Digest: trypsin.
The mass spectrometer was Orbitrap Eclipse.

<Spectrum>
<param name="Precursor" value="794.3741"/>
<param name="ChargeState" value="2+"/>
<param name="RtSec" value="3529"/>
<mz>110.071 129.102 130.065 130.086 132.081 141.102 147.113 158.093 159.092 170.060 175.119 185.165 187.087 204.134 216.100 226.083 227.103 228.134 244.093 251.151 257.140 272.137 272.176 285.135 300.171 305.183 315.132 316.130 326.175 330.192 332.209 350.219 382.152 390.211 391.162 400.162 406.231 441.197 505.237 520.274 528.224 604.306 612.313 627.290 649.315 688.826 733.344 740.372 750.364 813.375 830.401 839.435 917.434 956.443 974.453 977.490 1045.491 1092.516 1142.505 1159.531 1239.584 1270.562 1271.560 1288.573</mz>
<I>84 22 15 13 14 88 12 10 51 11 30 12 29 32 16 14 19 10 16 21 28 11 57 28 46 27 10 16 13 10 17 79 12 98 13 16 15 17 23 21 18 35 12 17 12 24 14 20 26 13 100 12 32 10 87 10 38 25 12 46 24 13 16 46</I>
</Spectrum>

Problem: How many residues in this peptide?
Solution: 14 residues long.

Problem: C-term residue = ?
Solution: Arginine (R).

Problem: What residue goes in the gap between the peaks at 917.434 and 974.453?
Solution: The gap equals 57.019 and corresponds to glycine (G), which has a residue mass of 57.021.

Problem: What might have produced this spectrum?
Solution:
1) LWENAGSPEVDTNR - 0.99

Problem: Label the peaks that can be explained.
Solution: 158.09 [y1-NH3] | 159.09 [Imm-W] | 175.12 [y1] | 216.10 [internal TN] | 226.08 [internal EN-H2O] | 227.10 [internal PE] | 244.09 [internal EN] | 272.14 [y2-NH3] | 272.18 [a2] | 300.17 [b2] | 315.13 [internal ENA] | 316.13 [internal WE] | 390.21 [y3] | 441.20 [internal PEVD] | 505.24 [y4] | 604.31 [y5] | 733.34 [y6] | 813.38 [y7-NH3] | 830.40 [y7] | 917.43 [y8] | 956.44 [y9-H2O] | 974.45 [y9] | 1045.49 [y10] | 1142.51 [y11-NH3] | 1159.53 [y11] | 1270.56 [y12-H2O] | 1271.56 [y12-NH3] | 1288.57 [y12]

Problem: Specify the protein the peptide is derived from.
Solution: 3-oxoacyl-[acyl-carrier-protein] synthase 2 (kasB, P9WQD7), residues 93 to 106.

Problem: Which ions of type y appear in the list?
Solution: y1, y3, y4, y5, y6, y7, y8, y9, y10, y11 and y12.